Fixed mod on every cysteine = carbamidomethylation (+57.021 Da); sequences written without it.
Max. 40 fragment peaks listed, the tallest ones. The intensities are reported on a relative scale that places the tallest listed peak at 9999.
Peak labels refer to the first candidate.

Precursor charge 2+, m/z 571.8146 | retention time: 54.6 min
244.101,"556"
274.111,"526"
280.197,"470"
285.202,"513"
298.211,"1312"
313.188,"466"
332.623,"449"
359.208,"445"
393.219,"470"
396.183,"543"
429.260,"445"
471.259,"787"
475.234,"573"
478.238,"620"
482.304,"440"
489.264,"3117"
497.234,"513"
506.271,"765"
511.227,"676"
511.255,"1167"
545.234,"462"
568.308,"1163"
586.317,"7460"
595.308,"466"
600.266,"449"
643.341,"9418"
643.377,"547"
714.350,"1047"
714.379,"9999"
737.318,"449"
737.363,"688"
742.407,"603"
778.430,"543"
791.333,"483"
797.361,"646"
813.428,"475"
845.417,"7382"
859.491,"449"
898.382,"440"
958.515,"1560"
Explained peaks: 489.26 = y5+, 586.32 = y6+, 643.34 = y7+, 714.38 = y8+, 845.42 = y9+, 958.52 = y10+, 298.21 = b3+, 429.26 = b4+, 471.26 = y5-H2O+, 568.31 = y6-H2O+, 280.20 = b3-H2O+
Ranking: {"AILMAGPPSTGK": "confident, 99%"}
Formula: C50H87N13O15S
Monoisotopic mass: 1141.6165 Da
Mass error: -1.6 ppm
Backbone bonds with an ion: 6 of 11
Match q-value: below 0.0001
Protein match: RuvB-like helicase 2 (rvb2, O94692)
Location: 67-78
Precursor neutral mass: 1141.615 Da
Order not shown by the fragments: A1-I2, P8-K12

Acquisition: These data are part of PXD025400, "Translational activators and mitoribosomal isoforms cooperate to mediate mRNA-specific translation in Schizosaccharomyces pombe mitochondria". The sample was obtained from Schizosaccharomyces pombe 927. Conditions of this sample: material: mitochondria; extract: anti-cMyc immunoprecipitate. The digest was prepared with trypsin. MS instrument: timsTOF Pro.